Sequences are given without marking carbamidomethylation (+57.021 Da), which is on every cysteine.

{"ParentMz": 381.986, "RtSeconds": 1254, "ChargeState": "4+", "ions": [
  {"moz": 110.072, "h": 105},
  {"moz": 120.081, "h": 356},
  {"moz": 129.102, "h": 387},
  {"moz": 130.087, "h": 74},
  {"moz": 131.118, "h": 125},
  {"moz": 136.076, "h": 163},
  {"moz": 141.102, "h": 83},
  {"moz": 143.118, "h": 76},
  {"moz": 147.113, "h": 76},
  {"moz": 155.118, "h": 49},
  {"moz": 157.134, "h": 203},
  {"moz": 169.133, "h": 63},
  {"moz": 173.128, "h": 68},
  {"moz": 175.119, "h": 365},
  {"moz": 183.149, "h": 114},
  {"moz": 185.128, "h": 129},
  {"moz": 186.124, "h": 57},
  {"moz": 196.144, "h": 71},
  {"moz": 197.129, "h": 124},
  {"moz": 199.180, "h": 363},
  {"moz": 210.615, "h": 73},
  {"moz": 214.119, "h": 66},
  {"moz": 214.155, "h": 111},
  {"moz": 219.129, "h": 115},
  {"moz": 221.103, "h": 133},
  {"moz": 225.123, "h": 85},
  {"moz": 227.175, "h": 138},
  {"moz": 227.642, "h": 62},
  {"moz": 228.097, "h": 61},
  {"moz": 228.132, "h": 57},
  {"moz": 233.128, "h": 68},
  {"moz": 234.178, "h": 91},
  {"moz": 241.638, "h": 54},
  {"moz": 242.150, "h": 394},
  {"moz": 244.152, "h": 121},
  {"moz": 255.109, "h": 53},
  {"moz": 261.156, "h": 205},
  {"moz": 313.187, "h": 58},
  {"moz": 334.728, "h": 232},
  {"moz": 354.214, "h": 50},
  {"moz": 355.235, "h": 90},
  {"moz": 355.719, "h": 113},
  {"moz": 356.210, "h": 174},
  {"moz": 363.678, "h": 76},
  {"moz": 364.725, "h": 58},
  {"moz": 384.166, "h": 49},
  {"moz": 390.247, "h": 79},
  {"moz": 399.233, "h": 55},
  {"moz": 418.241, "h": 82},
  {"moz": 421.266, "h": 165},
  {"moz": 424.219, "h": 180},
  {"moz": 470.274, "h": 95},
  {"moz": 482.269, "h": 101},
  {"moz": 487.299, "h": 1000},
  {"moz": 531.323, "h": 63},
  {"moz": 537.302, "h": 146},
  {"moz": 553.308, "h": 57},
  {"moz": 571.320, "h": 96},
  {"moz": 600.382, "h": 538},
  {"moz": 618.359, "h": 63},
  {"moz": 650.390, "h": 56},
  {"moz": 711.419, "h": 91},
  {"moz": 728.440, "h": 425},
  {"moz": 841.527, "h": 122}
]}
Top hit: KVNGTAIIQLPSKR (confidence 99%)
Formula: C67H121N21O19
Monoisotopic mass: 1523.9148 Da
Share of listed intensity explained: 57%
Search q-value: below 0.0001
Taxon: Homo sapiens
Neutral mass: 1523.915 Da
What each peak is:
y1 +R: 175.12
y3 +SK: 390.25
y4 +P: 487.30
y4^2+: 244.15
y5 +L: 600.38
y6 +Q: 728.44
y6^2+: 364.73
y7 +I: 841.53
y7^2+: 421.27
b4: 399.23
b6 +TA: 571.32
y4-17: 470.27
y6-17: 711.42
y6-18^2+: 355.72
y6-17^2+: 356.21
b5-18: 482.27
b5-18^2+: 241.64
b6-18: 553.31
internal AI-28: 157.13
internal AI: 185.13
internal VN-28: 186.12
internal II-28: 199.18
internal VN: 214.12
internal IQ-28: 214.16
internal II: 227.18
internal IQ: 242.15
internal PSK: 313.19
internal IIQ: 355.24

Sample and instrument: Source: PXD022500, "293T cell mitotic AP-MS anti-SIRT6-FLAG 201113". Sample organism: Homo sapiens. Conditions of this sample: strain: HEK293T; material: cells; treatment: paclitaxel (mitotic arrest); time: mitosis; medium: DMEM with 10% fetal bovine serum; extract: anti-FLAG immunoprecipitation, in-gel digest. Enzyme: trypsin. Fragmentation by HCD; spectra measured on Q Exactive HF.